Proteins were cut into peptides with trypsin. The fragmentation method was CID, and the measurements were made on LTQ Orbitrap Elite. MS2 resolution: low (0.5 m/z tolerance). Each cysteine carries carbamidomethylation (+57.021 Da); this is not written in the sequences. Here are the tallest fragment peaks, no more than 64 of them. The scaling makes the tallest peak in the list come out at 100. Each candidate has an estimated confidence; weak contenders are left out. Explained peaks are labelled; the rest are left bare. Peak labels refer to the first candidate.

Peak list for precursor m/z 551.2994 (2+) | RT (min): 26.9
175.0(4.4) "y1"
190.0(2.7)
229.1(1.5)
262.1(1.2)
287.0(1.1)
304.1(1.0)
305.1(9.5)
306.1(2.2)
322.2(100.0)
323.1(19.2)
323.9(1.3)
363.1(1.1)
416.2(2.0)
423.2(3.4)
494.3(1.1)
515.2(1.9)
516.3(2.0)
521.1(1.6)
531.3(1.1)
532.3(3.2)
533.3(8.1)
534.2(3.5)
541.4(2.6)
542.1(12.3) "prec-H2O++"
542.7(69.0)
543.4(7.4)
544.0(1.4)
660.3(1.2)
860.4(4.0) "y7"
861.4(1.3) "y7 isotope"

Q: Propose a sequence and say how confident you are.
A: QLAEEDIKR (confidence 0.95)